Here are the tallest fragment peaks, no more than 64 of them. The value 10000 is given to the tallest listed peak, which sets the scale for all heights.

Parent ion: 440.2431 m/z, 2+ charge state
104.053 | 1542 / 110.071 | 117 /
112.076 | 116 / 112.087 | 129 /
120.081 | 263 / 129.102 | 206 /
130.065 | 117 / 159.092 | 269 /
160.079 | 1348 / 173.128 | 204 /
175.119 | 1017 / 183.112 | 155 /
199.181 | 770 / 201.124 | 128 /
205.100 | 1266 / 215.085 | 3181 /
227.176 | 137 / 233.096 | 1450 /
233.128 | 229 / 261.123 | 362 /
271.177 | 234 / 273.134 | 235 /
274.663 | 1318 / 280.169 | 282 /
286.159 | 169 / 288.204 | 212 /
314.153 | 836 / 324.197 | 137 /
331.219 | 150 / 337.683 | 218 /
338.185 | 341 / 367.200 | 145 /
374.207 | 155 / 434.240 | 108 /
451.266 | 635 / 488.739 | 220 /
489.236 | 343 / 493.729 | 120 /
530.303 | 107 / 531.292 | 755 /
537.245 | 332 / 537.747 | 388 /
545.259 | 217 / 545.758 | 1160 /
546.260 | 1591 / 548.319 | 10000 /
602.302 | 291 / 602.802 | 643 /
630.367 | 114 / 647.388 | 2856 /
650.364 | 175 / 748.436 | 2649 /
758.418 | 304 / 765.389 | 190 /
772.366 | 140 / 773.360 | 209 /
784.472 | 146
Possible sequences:
1) MTVPYIR: confident
Formula: C40H66N10O10S; Protein's organism: Akkermansia muciniphila; Measured neutral mass: 878.472 Da; Stretches of unproven order: none
Peak assignments:
ion	m/z
Imm-M	104.053
Imm-R-NH3	112.087
int. TV-CO	173.128
y1	175.119
int. TV-H2O	183.112
int. TV	201.124
a2	205.100
b2-H2O	215.085
b2	233.096
int. PY-CO	233.128
int. PY	261.123
y2-NH3	271.177
y4^2+	274.663
y2	288.204
b3-H2O	314.153
y5^2+	324.197
int. PYI	374.207
y3-NH3	434.240
y3	451.266
y4-NH3	531.292
y4	548.319
y5-NH3	630.367
y5	647.388
y6	748.436

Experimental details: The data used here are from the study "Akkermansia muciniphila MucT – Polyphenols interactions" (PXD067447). Material from Akkermansia muciniphila ATCC BAA-835 was analysed. The study examines how the gut bacterium Akkermansia muciniphila MucT adapts at the proteome level to dietary proanthocyanidins, with attention to iron acquisition and xenosiderophore uptake. Cultures were grown in basal medium with cranberry PACs, grape skin PACs, urolithin A or a vehicle control, in triplicate, and harvested after 12 and 21 hours. Sample conditions: strain: MucT (ATCC BAA-835); material: cells; medium: basal medium; treatment: vehicle control; time: 12 h. The digest was prepared with trypsin. MS/MS on Orbitrap Exploris 480, fragmentation by HCD.